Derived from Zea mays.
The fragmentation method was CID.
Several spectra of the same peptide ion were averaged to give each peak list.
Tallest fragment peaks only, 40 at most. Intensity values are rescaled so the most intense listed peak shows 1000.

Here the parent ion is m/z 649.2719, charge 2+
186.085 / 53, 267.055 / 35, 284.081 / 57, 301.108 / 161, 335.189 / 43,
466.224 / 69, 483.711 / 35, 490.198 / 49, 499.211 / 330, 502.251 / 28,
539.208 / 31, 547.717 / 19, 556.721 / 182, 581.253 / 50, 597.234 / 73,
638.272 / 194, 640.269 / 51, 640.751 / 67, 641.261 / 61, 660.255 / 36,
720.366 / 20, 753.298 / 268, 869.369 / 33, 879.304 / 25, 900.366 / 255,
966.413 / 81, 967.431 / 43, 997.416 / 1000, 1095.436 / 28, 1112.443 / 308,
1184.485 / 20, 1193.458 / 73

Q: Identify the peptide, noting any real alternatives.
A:
- NADPFDGDMTSK (0.99)

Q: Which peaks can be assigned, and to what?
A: 335.189 -> y3; 466.224 -> y4; 581.253 -> y5; 638.272 -> y6; 753.298 -> y7; 900.366 -> y8; 997.416 -> y9; 499.211 -> y9++; 1112.443 -> y10; 556.721 -> y10++; 186.085 -> b2; 301.108 -> b3; 660.255 -> b6; 547.717 -> y10-H2O++; 284.081 -> b3-NH3; 640.751 -> p-NH3++; 641.261 -> p-NH3++ isotope